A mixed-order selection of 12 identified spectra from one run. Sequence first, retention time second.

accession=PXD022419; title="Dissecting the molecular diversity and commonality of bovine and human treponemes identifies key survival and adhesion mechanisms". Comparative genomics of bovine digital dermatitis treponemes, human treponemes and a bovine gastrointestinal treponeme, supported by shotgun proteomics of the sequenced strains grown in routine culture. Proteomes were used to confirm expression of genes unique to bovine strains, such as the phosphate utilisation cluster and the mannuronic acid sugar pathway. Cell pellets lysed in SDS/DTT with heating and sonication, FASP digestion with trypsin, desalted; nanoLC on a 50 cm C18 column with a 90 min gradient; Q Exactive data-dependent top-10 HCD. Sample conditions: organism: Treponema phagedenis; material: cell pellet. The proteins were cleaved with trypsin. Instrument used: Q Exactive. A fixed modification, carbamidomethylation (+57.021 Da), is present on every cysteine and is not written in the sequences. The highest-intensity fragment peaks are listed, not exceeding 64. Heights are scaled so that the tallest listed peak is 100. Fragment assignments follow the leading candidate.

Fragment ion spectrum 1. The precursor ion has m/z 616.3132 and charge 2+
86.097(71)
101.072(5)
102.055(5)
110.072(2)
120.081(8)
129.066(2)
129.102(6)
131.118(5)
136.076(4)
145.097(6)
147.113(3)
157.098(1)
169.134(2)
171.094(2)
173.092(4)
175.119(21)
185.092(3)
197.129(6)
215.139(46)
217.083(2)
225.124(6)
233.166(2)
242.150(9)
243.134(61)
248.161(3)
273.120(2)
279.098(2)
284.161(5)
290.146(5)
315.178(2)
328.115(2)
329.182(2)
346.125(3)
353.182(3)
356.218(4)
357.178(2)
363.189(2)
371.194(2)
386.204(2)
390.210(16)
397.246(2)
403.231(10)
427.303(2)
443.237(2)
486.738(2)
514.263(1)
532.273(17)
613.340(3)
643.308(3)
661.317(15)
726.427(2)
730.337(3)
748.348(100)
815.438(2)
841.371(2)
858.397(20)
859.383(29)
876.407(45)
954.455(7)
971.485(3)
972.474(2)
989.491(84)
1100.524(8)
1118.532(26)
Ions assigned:
- y1 +R, 175.119
- y2 +D, 290.146
- y3 +L, 403.231
- y4 +E, 532.273
- y5 +E, 661.317
- y6 +S, 748.348
- y7 +Q, 876.407
- y8 +L, 989.491
- y9 +E, 1118.532
- b2 +IE, 243.134
- b3 +L, 356.218
- y2-NH3, 273.120
- y3-NH3, 386.204
- y4-H2O, 514.263
- y5-H2O, 643.308
- y6-H2O, 730.337
- y7-H2O, 858.397
- y7-NH3, 859.383
- y8-H2O, 971.485
- y8-NH3, 972.474
- y8-NH3++, 486.738
- y9-H2O, 1100.524
- b2-H2O, 225.124
- a2, 215.139
- internal-SE, 217.083
- internal-LQ, 242.150
- internal-SEE-H2O, 328.115
- internal-LQS, 329.182
- internal-SEE, 346.125
- internal-ELQ-H2O, 353.182
- internal-ELQ, 371.194
- imm(L/I), 86.097
- imm(Q), 101.072
- imm(E), 102.055
Best hit: IELQSEELDR
Certainty: firm
Recorded at 39.3 min

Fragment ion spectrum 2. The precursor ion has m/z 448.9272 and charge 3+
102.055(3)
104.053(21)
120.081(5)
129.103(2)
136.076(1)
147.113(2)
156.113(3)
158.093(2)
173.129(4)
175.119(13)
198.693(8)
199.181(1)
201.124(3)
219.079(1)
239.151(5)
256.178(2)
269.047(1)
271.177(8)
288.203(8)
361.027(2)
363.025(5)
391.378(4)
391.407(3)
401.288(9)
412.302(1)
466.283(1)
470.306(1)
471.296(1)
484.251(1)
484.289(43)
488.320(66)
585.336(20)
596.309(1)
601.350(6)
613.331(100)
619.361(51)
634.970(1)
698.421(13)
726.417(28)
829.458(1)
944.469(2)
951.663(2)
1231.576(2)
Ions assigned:
- y1 +R, 175.119
- y2 +L, 288.203
- y3 +I, 401.288
- y4 +S, 488.320
- y5 +M, 619.361
- b2 +VR, 256.178
- b4 +LD, 484.289
- b5 +E, 613.331
- b6 +I, 726.417
- y1-NH3, 158.093
- y2-NH3, 271.177
- y4-H2O, 470.306
- y4-NH3, 471.296
- y5-H2O, 601.350
- b2-NH3, 239.151
- b2-NH3++, 120.081
- b4-H2O, 466.283
- b5-NH3, 596.309
- a5, 585.336
- a6, 698.421
- internal-SI-CO, 173.129
- internal-SI, 201.124
- internal-MS, 219.079
- imm(E), 102.055
- imm(M), 104.053
Best hit: VRLDEIMSILR
Certainty: firm
Recorded at 68.3 min

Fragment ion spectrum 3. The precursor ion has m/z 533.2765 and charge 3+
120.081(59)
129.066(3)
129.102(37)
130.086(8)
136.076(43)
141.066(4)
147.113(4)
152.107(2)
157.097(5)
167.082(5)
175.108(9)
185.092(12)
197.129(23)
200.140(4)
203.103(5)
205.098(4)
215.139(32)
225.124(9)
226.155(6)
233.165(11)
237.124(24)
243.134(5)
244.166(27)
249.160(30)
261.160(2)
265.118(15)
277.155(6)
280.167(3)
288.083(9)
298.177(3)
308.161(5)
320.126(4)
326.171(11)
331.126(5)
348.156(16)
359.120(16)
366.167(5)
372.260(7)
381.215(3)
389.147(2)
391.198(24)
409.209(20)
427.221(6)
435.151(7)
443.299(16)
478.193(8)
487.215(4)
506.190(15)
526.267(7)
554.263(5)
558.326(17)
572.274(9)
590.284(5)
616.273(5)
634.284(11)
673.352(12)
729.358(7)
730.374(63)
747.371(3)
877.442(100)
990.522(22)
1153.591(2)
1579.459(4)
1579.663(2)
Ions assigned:
- y1 +K, 147.113
- y2 +P, 244.166
- y3 +K, 372.260
- y4 +A, 443.299
- y5 +D, 558.326
- y6 +D, 673.352
- y7 +G, 730.374
- y8 +F, 877.442
- y9 +I, 990.522
- y10 +Y, 1153.591
- b2 +EL, 243.134
- y1-H2O, 129.102
- y1-NH3, 130.086
- y2-H2O, 226.155
- b2-H2O, 225.124
- b3-H2O, 326.171
- b4-H2O, 427.221
- b5-H2O, 590.284
- a2, 215.139
- internal-TT-CO, 175.108
- internal-TT-H2O, 185.092
- internal-AK, 200.140
- internal-TT, 203.103
- internal-FG, 205.098
- internal-IF-CO, 233.165
- internal-TY-CO, 237.124
- internal-YI-CO, 249.160
- internal-IF, 261.160
- internal-TY, 265.118
- internal-YI, 277.155
- internal-GDD, 288.083
- internal-FGD, 320.126
- internal-TTY-H2O, 348.156
- internal-GDDA, 359.120
- internal-TTY, 366.167
- internal-FGDD, 435.151
- imm(F), 120.081
- imm(Y), 136.076
Best hit: ELTTYIFGDDAKPK
Certainty: firm
Recorded at 48.9 min

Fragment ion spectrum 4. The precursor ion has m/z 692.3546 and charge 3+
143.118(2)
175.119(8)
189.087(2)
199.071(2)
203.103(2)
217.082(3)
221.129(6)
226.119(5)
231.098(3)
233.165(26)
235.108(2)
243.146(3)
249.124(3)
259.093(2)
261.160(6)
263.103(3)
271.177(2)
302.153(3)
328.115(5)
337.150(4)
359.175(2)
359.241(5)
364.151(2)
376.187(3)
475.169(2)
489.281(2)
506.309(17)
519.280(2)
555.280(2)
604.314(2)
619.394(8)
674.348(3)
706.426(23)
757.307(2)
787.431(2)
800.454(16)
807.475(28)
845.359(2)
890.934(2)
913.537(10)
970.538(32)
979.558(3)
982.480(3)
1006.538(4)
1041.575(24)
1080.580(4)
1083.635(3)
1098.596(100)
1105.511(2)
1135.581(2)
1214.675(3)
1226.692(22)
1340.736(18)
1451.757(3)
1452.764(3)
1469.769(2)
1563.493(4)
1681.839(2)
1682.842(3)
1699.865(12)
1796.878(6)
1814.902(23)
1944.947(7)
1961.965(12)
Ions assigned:
- y1 +R, 175.119
- y3 +AI, 359.241
- y4 +F, 506.309
- y5 +L, 619.394
- y6 +S, 706.426
- y7 +T, 807.475
- y8 +Y, 970.538
- y9 +A, 1041.575
- y10 +G, 1098.596
- y11 +K, 1226.692
- y12 +N, 1340.736
- y13 +E, 1469.769
- y15 +TE, 1699.865
- y16 +D, 1814.902
- y17 +F, 1961.965
- b2 +IF, 261.160
- b3 +D, 376.187
- b10, 1105.511
- y2-NH3, 271.177
- y4-NH3, 489.281
- y10-H2O, 1080.580
- y13-H2O, 1451.757
- y13-NH3, 1452.764
- y15-NH3, 1682.842
- y16-H2O, 1796.878
- y17-NH3, 1944.947
- a2, 233.165
- internal-TS, 189.087
- internal-DT-H2O, 199.071
- internal-TE-CO, 203.103
- internal-DT, 217.082
- internal-TE, 231.098
- internal-AY, 235.108
- internal-NK, 243.146
- internal-EE, 259.093
- internal-FD, 263.103
- internal-FDT, 364.151
- internal-DTEE, 475.169
Best hit: IFDTEENKGAYTSLFAIR
Certainty: firm
Apparently also in the isolation window: AVMGILPLASGEVK [z=2] - b3 302.153, b4 359.175, y5 519.280, y8 800.454, y9 913.537
Recorded at 60.6 min

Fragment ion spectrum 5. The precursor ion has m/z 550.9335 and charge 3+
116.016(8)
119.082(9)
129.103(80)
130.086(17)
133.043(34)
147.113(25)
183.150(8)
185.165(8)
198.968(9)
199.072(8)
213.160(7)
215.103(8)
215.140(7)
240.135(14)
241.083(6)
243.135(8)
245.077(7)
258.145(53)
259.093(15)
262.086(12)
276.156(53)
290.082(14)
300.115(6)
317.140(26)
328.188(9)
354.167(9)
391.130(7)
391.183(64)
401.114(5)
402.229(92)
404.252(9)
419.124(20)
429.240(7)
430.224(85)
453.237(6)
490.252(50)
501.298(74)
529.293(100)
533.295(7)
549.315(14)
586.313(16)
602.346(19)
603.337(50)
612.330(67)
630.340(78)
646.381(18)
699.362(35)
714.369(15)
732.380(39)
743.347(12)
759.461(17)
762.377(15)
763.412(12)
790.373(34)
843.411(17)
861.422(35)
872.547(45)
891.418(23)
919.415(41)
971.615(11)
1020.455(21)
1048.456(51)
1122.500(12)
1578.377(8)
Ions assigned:
- y1 +K, 147.113
- y2 +E, 276.156
- y3 +D, 391.183
- y4 +V, 490.252
- y5 +L, 603.337
- y6 +E, 732.380
- y7 +E, 861.422
- y9 +TC, 1122.500
- b2 +RC, 317.140
- b3 +I, 430.224
- b4 +V, 529.293
- b5 +T, 630.340
- b6 +C, 790.373
- b7 +E, 919.415
- b8 +E, 1048.456
- y1-H2O, 129.103
- y1-NH3, 130.086
- y2-H2O, 258.145
- y5-NH3, 586.313
- y6-H2O, 714.369
- y7-H2O, 843.411
- b2-NH3, 300.115
- b5-H2O, 612.330
- a3, 402.229
- a4, 501.298
- a5, 602.346
- a6, 762.377
- a7, 891.418
- internal-IV-CO, 185.165
- internal-IV, 213.160
- internal-VD, 215.103
- internal-EL-CO, 215.140
- internal-EE-H2O, 241.083
- internal-EL, 243.135
- internal-DE, 245.077
- internal-EE, 259.093
- internal-TC, 262.086
- internal-CE, 290.082
- internal-LVD, 328.188
- internal-TCE, 391.130
- internal-CEE-H2O, 401.114
- internal-CEE, 419.124
- imm(C(cam)), 133.043
Best hit: RCIVTCEELVDEK
Certainty: firm
Apparently also in the isolation window: KVLILESAVK [z=2] - y4 404.252, y5 533.295, y6 646.381, y7 759.461, y8 872.547, y9 971.615
Recorded at 36.7 min

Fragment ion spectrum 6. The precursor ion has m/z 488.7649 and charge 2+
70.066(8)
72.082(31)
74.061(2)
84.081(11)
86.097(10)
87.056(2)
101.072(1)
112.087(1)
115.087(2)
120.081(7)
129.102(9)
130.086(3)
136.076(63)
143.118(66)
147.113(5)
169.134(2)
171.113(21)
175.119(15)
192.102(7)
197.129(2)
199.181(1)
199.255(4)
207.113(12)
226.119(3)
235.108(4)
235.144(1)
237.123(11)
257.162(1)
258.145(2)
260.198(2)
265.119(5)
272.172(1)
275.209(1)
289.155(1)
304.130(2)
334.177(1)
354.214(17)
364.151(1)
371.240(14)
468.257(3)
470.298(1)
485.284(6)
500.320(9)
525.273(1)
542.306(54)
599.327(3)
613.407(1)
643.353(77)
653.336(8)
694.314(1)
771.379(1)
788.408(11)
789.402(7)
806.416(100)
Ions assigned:
- y1 +R, 175.119
- y3 +PV, 371.240
- y4 +N, 485.284
- y5 +G, 542.306
- y6 +T, 643.353
- y7 +Y, 806.416
- b2 +AV, 171.113
- b3 +Y, 334.177
- y2-NH3, 257.162
- y3-NH3, 354.214
- y4-NH3, 468.257
- y7-H2O, 788.408
- a2, 143.118
- internal-PV-CO, 169.134
- internal-PV, 197.129
- internal-YT-CO, 237.123
- internal-YT, 265.119
- imm(P), 70.066
- imm(V), 72.082
- imm(T), 74.061
- imm(N), 87.056
- imm(R-NH3), 112.087
- imm(Y), 136.076
Best hit: AVYTGNPVR
Certainty: firm
Recorded at 26.9 min

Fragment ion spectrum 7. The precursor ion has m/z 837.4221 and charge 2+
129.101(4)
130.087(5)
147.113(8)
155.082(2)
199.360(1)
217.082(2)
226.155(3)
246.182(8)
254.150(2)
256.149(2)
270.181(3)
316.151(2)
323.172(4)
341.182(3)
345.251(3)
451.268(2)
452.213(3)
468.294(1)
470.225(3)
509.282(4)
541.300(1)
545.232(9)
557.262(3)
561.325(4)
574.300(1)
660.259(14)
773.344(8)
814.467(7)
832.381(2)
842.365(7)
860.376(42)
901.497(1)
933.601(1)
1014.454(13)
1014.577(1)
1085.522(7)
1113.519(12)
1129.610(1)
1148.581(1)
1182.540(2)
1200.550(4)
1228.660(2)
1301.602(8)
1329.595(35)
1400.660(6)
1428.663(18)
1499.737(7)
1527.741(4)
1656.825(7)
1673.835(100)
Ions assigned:
- y1 +K, 147.113
- y2 +V, 246.182
- y3 +V, 345.251
- y5 +SE, 561.325
- y8 +PGV, 814.467
- y9 +S, 901.497
- y10 +L, 1014.577
- y11 +D, 1129.610
- b5, 545.232
- b6 +D, 660.259
- b7 +L, 773.344
- b8 +S, 860.376
- b10 +PG, 1014.454
- b11 +V, 1113.519
- b11++, 557.262
- b12 +S, 1200.550
- b13 +E, 1329.595
- b14 +V, 1428.663
- b15 +V, 1527.741
- y1-NH3, 130.087
- y15-H2O, 1499.737
- b8-H2O, 842.365
- b12-H2O, 1182.540
- a8, 832.381
- a11, 1085.522
- a13, 1301.602
- a14, 1400.660
- p, 1673.835
- internal-PG, 155.082
- internal-SE, 217.082
- internal-PGV, 254.150
- internal-DLS, 316.151
- internal-SPGV, 341.182
- internal-PGVSE, 470.225
Best hit: RSEGDDLSPGVSEVVK
Certainty: firm
Recorded at 36.1 min

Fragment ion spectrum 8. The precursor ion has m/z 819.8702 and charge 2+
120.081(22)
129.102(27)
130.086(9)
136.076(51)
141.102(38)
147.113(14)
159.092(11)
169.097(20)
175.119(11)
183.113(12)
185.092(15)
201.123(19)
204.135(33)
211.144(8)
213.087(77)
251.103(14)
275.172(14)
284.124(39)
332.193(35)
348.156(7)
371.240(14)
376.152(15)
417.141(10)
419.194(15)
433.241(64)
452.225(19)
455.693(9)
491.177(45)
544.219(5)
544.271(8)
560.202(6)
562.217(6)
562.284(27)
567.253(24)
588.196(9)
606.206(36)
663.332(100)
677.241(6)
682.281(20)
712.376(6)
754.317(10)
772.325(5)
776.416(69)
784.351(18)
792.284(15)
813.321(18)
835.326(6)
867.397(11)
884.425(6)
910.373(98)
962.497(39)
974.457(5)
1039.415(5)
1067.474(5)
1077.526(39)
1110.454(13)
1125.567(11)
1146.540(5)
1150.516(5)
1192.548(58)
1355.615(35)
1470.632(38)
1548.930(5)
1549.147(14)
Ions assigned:
- y1 +K, 147.113
- y2 +G, 204.135
- y3 +A, 275.172
- y4 +G, 332.193
- y5 +T, 433.241
- y6 +E, 562.284
- y7 +T, 663.332
- y8 +I, 776.416
- y9 +W, 962.497
- y10 +D, 1077.526
- y11 +D, 1192.548
- y12 +Y, 1355.615
- y13 +D, 1470.632
- y14++ +P, 784.351
- b2 +AP, 169.097
- b3 +D, 284.124
- b5 +YD, 562.217
- b6 +D, 677.241
- y1-H2O, 129.102
- y1-NH3, 130.086
- y6-H2O, 544.271
- a2, 141.102
- internal-PD-CO, 185.092
- internal-PD, 213.087
- internal-PDY, 376.152
- internal-DDW, 417.141
- internal-PDYD, 491.177
- internal-PDYDD, 606.206
- internal-PDYDDW, 792.284
- imm(Y), 136.076
- imm(W), 159.092
Best hit: APDYDDWITETGAGK
Certainty: firm
Recorded at 56.3 min

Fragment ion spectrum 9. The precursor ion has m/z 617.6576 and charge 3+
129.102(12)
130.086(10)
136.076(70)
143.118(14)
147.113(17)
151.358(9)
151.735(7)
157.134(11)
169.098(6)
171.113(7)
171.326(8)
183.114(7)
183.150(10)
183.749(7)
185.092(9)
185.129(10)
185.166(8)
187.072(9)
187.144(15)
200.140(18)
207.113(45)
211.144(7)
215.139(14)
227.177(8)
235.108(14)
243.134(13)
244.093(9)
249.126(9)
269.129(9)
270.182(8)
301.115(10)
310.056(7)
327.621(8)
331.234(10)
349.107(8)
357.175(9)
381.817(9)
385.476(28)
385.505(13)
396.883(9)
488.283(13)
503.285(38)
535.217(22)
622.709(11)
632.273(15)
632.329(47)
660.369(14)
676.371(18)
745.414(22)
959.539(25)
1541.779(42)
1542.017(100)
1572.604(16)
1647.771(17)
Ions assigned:
- y1 +K, 147.113
- y3 +AL, 331.234
- y5 +GD, 503.285
- y6 +E, 632.329
- y7 +I, 745.414
- y9 +TL, 959.539
- b2 +AY, 235.108
- b5 +GEN, 535.217
- b6 +P, 632.273
- y1-H2O, 129.102
- y1-NH3, 130.086
- a2, 207.113
- internal-GDA, 244.093
- internal-GEN, 301.115
- imm(Y), 136.076
Best hit: AYGENPLFTLIEGDALK
Certainty: firm
Recorded at 80.3 min

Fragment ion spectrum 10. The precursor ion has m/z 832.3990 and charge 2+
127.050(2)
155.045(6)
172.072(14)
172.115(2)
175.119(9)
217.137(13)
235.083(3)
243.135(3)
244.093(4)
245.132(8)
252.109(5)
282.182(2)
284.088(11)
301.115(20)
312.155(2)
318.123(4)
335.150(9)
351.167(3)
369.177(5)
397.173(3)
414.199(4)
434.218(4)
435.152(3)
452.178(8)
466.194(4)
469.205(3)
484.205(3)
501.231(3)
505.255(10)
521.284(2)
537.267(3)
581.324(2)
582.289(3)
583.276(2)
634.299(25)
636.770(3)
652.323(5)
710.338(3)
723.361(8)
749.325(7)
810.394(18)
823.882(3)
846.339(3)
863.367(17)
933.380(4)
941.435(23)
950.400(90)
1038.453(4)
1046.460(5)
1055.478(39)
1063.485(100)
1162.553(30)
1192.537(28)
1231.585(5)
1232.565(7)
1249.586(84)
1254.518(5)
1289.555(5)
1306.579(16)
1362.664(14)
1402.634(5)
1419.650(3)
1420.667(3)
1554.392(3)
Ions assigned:
- y1 +R, 175.119
- y4 +FAQ, 521.284
- y5 +M, 652.323
- y7 +SA, 810.394
- y9 +NM, 1055.478
- y10 +H, 1192.537
- y11 +N, 1306.579
- y12++ +I, 710.338
- b2 +MI, 245.132
- b6, 723.361
- b8 +MS, 941.435
- y9-NH3, 1038.453
- y11-NH3, 1289.555
- y12-NH3, 1402.634
- a2, 217.137
- p-NH3++, 823.882
Best hit: MIINHNMSAMFAQR
Certainty: firm
Apparently also in the isolation window: GNELSVLSNDEAVCR [z=2] - b2 172.072, b3 301.115, y2 335.150, b4 414.199, y3 434.218, b5 501.231, y4 505.255, y5 634.299, y6 749.325, y7 863.367, y8 950.400, y9 1063.485, y10 1162.553, y11 1249.586, y12 1362.664
Recorded at 47.8 min

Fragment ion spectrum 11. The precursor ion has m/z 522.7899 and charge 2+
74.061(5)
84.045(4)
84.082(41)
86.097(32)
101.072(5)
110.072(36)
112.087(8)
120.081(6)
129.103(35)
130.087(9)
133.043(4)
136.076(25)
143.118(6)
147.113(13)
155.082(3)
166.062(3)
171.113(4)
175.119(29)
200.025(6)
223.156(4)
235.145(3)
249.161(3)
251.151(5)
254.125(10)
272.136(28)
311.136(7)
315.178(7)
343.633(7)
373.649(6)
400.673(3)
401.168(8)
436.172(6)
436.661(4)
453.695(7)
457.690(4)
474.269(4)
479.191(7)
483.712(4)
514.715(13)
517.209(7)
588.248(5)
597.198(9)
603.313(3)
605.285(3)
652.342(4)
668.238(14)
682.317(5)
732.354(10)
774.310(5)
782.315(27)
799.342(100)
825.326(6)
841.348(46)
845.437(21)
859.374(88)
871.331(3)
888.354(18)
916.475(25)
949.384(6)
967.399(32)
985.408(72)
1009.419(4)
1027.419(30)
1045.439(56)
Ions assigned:
- y1 +R, 175.119
- y4 +ALD, 474.269
- y5 +E, 603.313
- y6 +E, 732.354
- y7 +L, 845.437
- y8 +A, 916.475
- y2-H2O, 272.136
- imm(E-H2O), 84.045
- imm(K-NH3), 84.082
- imm(L/I), 86.097
- imm(R-NH3), 112.087
Best hit: KALEEALDR
Certainty: firm
Recorded at 26.8 min

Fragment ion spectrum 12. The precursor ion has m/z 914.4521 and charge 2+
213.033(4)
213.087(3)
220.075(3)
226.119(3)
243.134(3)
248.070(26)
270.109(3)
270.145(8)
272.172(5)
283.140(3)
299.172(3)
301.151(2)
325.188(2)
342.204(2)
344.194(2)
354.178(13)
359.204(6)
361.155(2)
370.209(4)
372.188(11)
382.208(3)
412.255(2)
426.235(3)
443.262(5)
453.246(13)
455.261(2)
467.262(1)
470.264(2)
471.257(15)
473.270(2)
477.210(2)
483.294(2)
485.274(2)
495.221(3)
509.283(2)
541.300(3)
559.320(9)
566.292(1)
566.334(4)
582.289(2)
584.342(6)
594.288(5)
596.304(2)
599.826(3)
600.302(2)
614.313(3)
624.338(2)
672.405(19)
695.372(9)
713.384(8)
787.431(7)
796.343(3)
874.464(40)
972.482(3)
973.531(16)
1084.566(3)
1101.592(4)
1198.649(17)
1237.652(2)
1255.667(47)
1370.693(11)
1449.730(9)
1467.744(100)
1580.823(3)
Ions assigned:
- y2 +PR, 272.172
- y3 +S, 359.204
- y5 +SL, 559.320
- y6 +I, 672.405
- y7 +D, 787.431
- y8 +S, 874.464
- y9 +V, 973.531
- y10 +Q, 1101.592
- y11 +P, 1198.649
- y11++, 599.826
- y12 +G, 1255.667
- y13 +D, 1370.693
- y14 +P, 1467.744
- y15 +I, 1580.823
- b2 +SC, 248.070
- b3 +I, 361.155
- y4-NH3, 455.261
- y10-NH3, 1084.566
- y12-H2O, 1237.652
- y14-H2O, 1449.730
- a2, 220.075
- internal-PD, 213.087
- internal-PQ, 226.119
- internal-PDG, 270.109
- internal-GPQ, 283.140
- internal-PQV, 325.188
- internal-GPQV, 382.208
- internal-PDGPQ, 495.221
- internal-PDGPQV, 594.288
Best hit: SCIPDGPQVSDISLSPR
Certainty: firm
Recorded at 53.3 min